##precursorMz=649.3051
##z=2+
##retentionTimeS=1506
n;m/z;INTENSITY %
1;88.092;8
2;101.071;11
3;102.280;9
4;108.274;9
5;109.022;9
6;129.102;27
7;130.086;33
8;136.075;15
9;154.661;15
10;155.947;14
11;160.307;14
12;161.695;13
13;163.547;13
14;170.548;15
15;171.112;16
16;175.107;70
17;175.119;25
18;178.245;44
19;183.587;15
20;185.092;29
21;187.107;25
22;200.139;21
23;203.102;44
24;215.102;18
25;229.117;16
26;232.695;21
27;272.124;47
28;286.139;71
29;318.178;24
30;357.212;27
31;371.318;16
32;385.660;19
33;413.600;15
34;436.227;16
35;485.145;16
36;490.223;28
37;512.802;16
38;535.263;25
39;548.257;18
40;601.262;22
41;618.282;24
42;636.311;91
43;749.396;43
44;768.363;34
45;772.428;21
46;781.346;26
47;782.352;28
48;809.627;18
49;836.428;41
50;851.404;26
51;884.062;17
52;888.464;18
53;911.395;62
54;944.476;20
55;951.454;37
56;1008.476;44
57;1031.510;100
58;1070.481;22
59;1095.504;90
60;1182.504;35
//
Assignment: TTSGN(deam)SITNM(ox)VR, 99%
Formula: C50H88N16O22S | Calculated mass: 1296.5980 Da | Order taken from the database: N9-V11
Interpreted peaks: a2 (175.107) | y1 (175.119) | b2-H2O (185.092) | b2 (203.102) | b3-H2O (272.124) | y4 (535.263) | y10 2+ (548.257) | y5 (636.311) | y6 (749.396) | y7-CH4SO (772.428) | y7 (836.428) | y9-CH4SO (944.476) | y8 (951.454) | y9 (1008.476) | y10-CH4SO (1031.510) | y10 (1095.504)

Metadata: Sample origin: Prevotella intermedia ATCC 25611 = DSM 20706. The sample: strain: ATCC 25611. Enzyme: trypsin. Measurements were performed with Orbitrap Fusion Lumos as the instrument.